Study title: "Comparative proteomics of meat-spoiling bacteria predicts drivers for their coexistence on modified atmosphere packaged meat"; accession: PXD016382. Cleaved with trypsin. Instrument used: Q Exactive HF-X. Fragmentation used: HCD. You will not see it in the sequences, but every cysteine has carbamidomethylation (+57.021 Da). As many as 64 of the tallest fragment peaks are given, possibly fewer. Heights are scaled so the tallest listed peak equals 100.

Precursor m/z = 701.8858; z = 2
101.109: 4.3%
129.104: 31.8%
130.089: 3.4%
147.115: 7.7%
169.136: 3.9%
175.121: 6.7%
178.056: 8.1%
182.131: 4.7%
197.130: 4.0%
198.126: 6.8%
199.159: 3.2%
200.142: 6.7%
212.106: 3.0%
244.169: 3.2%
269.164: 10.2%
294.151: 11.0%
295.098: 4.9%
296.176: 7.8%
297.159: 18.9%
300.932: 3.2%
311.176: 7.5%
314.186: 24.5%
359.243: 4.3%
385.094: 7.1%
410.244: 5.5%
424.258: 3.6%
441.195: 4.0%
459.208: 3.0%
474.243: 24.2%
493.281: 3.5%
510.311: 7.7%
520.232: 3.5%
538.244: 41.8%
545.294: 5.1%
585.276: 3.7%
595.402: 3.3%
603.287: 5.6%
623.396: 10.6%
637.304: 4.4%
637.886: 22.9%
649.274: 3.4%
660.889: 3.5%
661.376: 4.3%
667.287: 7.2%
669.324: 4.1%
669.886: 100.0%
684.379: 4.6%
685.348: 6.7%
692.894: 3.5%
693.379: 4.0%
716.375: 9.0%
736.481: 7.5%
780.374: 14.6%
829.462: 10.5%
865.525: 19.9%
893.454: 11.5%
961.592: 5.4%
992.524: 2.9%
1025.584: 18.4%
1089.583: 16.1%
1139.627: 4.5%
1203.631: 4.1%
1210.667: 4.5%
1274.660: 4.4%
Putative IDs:
- KANPVILEPM(ox)M(ox)K (firm)
Modifications: oxidation on M10 and oxidation on M11 | Elemental formula: C61H107N15O18S2 | Calculated mass: 1401.7360 Da | Backbone bonds with an ion: 10 of 11 | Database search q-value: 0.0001 | Observed mass: 1401.757 Da
Assigned peaks:
- y1, 147.115
- y2, 294.151
- y4, 538.244
- y5, 667.287
- y6, 780.374
- y7, 893.454
- y8, 992.524
- y9, 1089.583
- y9++, 545.294
- y10, 1203.631
- y11, 1274.660
- b2, 200.142
- b3, 314.186
- b5, 510.311
- b6, 623.396
- b7, 736.481
- b8, 865.525
- y1-H2O, 129.104
- y1-NH3, 130.089
- y4-CH4SO, 474.243
- y4-H2O, 520.232
- y5-CH4SO, 603.287
- y5-H2O, 649.274
- y6-CH4SO, 716.375
- y7-CH4SO, 829.462
- y9-CH4SO, 1025.584
- y10-CH4SO, 1139.627
- y11-CH4SO, 1210.667
- b2-H2O, 182.131
- b3-H2O, 296.176
- b3-NH3, 297.159
- b5-NH3, 493.281
- b8-H2O++, 424.258
- a1, 101.109
- a6, 595.402
- prec-CH4SO++, 669.886
- int. PV-CO, 169.136
- int. PV, 197.130
- int. NP, 212.106
- int. NPV, 311.176